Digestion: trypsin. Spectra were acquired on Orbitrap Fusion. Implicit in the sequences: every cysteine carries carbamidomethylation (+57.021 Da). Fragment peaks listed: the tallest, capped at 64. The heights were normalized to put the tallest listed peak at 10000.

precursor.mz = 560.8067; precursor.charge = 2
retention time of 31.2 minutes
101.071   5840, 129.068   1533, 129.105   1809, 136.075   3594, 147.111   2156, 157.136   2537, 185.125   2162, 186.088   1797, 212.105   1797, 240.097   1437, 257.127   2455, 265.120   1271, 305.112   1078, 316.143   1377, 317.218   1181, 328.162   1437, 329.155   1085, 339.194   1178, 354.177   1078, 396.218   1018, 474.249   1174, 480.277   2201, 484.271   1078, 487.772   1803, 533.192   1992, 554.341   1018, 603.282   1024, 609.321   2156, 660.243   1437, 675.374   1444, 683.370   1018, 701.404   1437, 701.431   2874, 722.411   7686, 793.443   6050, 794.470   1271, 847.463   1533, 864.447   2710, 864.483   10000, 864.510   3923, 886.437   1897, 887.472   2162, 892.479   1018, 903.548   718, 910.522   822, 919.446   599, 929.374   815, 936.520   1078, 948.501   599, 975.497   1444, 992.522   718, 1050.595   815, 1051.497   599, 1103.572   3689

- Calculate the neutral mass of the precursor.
  Neutral mass = 2 × (m/z − 1.00728) = 1119.599 Da.

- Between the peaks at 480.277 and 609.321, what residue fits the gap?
  The separation is 129.044, consistent with glutamate (E) at residue mass 129.043.

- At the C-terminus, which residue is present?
  Lysine (K)

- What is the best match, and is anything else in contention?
  AGQAALEYGLK (0.90)

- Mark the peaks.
  864.483 y8+, 722.411 y6+, 793.443 y7+, 101.071 a2+, 136.075 immonium Y, 257.127 b3+, 480.277 y4+, 147.111 y1+, 609.321 y5+, 487.772 y9-H2O++, 186.088 internal-GQ, 129.068 b2+, 847.463 y8-NH3+, 975.497 y9-NH3+, 240.097 b3-NH3+, 328.162 b4+, 317.218 y3+, 992.522 y9+

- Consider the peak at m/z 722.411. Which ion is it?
  The ion y6+ gives the peak at m/z 722.411; it corresponds to the last 6 residues (LEYGLK), charge 1+.

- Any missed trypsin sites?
  Zero.

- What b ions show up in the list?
  b2, b3 and b4.

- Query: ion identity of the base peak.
  At m/z 864.483: y8+, corresponding to the last 8 residues (AALEYGLK), charge 1+.